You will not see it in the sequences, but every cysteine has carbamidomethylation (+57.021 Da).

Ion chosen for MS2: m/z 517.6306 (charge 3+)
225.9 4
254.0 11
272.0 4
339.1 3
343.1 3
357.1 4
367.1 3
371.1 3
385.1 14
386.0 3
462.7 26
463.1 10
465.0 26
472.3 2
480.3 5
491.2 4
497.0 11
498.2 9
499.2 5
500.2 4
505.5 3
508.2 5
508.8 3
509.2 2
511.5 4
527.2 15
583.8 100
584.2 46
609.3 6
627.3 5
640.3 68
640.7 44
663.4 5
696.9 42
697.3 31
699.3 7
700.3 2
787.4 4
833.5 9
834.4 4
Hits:
  GTILIEPKPQEPTK: highly likely
Mods: none
Formula: C70H119N17O22
Precursor error: -1.0 ppm
Matched intensity: 61%
Bonds covered: 6 of 13
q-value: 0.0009
Neutral mass: 1549.870 Da
Stretches of unproven order: G1-T2, P7-K8, P9-K14
Labelled peaks: 254.0: b3-H2O; 272.0: b3; 357.1: a4; 367.1: b4-H2O; 385.1: b4; 386.0: b4 13C; 462.7: y8^2; 465.0: y12^3; 480.3: b5-H2O; 527.2: y9^2; 583.8: y10^2; 609.3: b6-H2O; 627.3: b6; 640.3: y11^2; 696.9: y12^2; 699.3: y6; 700.3: y6 13C

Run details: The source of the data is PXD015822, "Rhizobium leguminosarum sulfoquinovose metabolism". The biological material was derived from Rhizobium cf. leguminosarum. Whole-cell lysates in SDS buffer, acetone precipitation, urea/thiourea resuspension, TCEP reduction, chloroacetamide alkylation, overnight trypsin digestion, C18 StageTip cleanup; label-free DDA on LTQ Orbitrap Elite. Recorded for this sample: material: whole cell lysate; treatment: sulfoquinovose. Cleaved with trypsin. Instrument and fragmentation method: LTQ Orbitrap Elite, CID. The fragment scans are low resolution (about ±0.5 m/z).